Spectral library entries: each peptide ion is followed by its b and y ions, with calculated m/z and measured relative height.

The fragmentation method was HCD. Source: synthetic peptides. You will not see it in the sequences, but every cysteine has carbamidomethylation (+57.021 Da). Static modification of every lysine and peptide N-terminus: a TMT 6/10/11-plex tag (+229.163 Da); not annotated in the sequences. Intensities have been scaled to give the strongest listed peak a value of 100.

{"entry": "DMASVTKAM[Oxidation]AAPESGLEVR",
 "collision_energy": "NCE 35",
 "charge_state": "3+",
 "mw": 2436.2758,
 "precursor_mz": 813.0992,
 "peak_list": [[175.119, 84, "y1"], [274.187, 100, "y2"], [345.197, 80, "b1"], [403.230, 5, "y3"], [443.735, 2, "y8(2+)"], [476.238, 33, "b2"], [516.314, 2, "y4"], [547.275, 33, "b3"], [573.336, 12, "y5"], [596.344, 46, "b7(2+)"], [631.863, 43, "b8(2+)"], [634.307, 36, "b4"], [660.367, 43, "y6"], [705.380, 23, "b9(2+)"], [733.375, 21, "b5"], [740.899, 12, "b10(2+)"], [776.417, 19, "b11(2+)"], [789.410, 5, "y7"], [834.423, 16, "b6"], [852.961, 2, "y14(2+)"], [886.463, 51, "y8"], [889.465, 2, "b13(2+)"], [957.500, 21, "y9"], [961.492, 5, "b15(2+)"], [1028.537, 27, "y10"], [1047.050, 2, "y18(2+)"], [1082.555, 4, "b17(2+)"], [1191.681, 4, "b7"]]}

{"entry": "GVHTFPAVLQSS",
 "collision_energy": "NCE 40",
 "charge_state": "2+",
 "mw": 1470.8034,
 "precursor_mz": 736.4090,
 "peak_list": [[106.050, 18, "y1"], [193.082, 7, "y2"], [287.192, 18, "b1"], [321.140, 5, "y3"], [386.260, 52, "b2"], [434.748, 49, "b6(2+)"], [470.266, 100, "b7(2+)"], [519.800, 12, "b8(2+)"], [523.319, 84, "b3"], [624.367, 98, "b4"], [771.435, 85, "b5"], [939.525, 22, "b7"], [1038.593, 8, "b8"]]}

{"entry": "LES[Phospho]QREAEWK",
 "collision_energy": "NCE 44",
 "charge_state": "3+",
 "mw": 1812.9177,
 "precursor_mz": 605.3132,
 "peak_list": [[343.254, 44, "b1"], [376.276, 100, "y1"], [472.297, 33, "b2"], [524.293, 5, "y6(2+)"], [562.355, 55, "y2"], [588.322, 6, "y7(2+)"], [691.398, 20, "y3"], [736.343, 3, "y9(2+)"], [762.435, 19, "y4"], [891.477, 14, "y5"]]}

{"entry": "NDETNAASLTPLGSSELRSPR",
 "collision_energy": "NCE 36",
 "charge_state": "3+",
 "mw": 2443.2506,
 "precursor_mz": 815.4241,
 "peak_list": [[175.119, 26, "y1"], [272.172, 22, "y2"], [314.698, 50, "y5(2+)"], [344.213, 18, "b1"], [359.204, 26, "y3"], [379.219, 3, "y6(2+)"], [422.735, 4, "y7(2+)"], [459.240, 60, "b2"], [466.251, 4, "y8(2+)"], [494.762, 10, "y9(2+)"], [515.305, 3, "y4"], [551.304, 3, "y10(2+)"], [588.283, 43, "b3"], [599.831, 100, "y11(2+)"], [628.389, 12, "y5"], [650.354, 28, "y12(2+)"], [689.330, 32, "b4"], [706.896, 11, "y13(2+)"], [750.412, 19, "y14(2+)"], [757.432, 3, "y6"], [785.931, 12, "y15(2+)"], [803.373, 80, "b5"], [821.450, 12, "y16(2+)"], [844.464, 7, "y7"], [874.410, 57, "b6"], [878.471, 13, "y17(2+)"], [928.995, 28, "y18(2+)"], [931.496, 9, "y8"], [945.448, 66, "b7"], [988.517, 22, "y9"], [993.516, 52, "y19(2+)"], [1032.479, 78, "b8"], [1043.534, 17, "b18(2+)"], [1051.030, 17, "y20(2+)"], [1087.050, 6, "b19(2+)"], [1101.601, 10, "y10"], [1135.577, 28, "b20(2+)"], [1145.564, 98, "b9"], [1198.654, 77, "y11"], [1246.611, 29, "b10"], [1299.702, 13, "y12"], [1412.786, 3, "y13"], [1499.818, 3, "y14"]]}